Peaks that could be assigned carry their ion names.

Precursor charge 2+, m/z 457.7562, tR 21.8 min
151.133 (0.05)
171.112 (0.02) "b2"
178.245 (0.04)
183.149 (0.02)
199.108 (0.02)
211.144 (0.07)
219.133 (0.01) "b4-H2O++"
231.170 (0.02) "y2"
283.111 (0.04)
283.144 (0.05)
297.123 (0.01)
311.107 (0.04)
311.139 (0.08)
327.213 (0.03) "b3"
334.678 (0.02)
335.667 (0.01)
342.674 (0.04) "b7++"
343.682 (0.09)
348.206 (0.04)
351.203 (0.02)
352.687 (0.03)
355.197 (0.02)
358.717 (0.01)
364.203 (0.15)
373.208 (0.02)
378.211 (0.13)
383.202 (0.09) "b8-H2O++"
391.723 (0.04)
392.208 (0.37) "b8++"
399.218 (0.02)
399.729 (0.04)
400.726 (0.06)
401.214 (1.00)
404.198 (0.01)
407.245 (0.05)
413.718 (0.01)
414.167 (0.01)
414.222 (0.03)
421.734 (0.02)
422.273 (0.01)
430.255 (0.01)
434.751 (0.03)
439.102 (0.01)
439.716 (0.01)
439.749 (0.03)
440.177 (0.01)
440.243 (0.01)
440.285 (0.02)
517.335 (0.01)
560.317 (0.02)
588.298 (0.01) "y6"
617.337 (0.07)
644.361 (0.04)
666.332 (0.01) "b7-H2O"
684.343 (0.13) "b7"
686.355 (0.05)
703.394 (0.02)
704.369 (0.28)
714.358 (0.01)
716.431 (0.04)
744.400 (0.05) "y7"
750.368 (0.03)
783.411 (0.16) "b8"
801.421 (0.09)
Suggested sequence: AVRQGGDVL
Confidence in the match: probable
Modifications: none | Calculated monoisotopic mass: 913.4981 Da | Cleavages seen: 4 of 8 | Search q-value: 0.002 | Protein match: Flap endonuclease 1 (FEN1, P39748) | Position in protein: 45-53 | Protein's organism: Homo sapiens | Observed mass: 913.498 Da | Stretches of unproven order: A1-V2, Q4-D7

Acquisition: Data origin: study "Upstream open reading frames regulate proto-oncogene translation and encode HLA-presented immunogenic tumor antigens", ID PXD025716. Species of origin: Homo sapiens. Sample conditions: material: CD34-enriched hematopoietic progenitor cells from mobilized blood; clinical group: benign (no hematological malignancy); extract: HLA class I peptides (W6/32 immunoaffinity); method: nano-LC-MS/MS, Orbitrap Fusion Lumos, CID, positive. Protease treatment was omitted before the peptides were measured. Note that fragmentation was by CID.